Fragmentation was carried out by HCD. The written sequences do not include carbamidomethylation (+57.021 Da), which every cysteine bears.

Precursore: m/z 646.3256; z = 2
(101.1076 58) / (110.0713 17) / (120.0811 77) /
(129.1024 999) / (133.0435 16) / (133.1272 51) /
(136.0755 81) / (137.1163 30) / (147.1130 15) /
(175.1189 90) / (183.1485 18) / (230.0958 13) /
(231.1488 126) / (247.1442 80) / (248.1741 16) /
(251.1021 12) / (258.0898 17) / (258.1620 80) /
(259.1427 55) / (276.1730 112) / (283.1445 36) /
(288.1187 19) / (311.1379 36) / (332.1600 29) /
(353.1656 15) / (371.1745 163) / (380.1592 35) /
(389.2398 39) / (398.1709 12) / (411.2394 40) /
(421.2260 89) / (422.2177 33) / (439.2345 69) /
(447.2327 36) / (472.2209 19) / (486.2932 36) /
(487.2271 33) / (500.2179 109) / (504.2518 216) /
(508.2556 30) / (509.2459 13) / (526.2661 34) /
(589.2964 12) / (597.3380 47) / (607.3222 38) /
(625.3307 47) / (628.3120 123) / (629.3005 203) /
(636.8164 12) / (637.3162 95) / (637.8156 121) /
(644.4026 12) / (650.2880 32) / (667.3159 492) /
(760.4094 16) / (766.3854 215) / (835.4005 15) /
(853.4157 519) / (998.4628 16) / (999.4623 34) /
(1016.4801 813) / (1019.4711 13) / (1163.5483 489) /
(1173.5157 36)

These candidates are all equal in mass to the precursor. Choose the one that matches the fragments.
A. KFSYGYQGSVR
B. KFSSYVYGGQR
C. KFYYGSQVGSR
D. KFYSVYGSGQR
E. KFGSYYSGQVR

D, i.e. KFYSVYGSGQR. The b and y ions that match come to 6 for A, 4 for B, 6 for C, 12 for D and 4 for E.

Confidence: very strong, 99%
Ion assignments:
1016.4801 → y9
853.4157 → y8
667.3159 → y6
1163.5483 → y10
504.2518 → y5
766.3854 → y7
637.8156 → precursor-NH3²⁺
276.1730 → b2
637.3162 → precursor-H2O²⁺
175.1189 → y1
421.2260 → b3-H2O
136.0755 → Imm-Y
258.1620 → b2-H2O
120.0811 → Imm-F
439.2345 → b3
101.1076 → a1
259.1427 → b2-NH3
625.3307 → b5
597.3380 → a5
411.2394 → a3
607.3222 → b5-H2O
447.2327 → y4
283.1445 → int FY-CO
311.1379 → int FY
380.1592 → int FYS-H2O
526.2661 → b4
999.4623 → y9-NH3
487.2271 → y5-NH3
650.2880 → y6-NH3
508.2556 → b4-H2O
998.4628 → y9-H2O
248.1741 → a2
835.4005 → y8-H2O
398.1709 → int FYS
251.1021 → int YS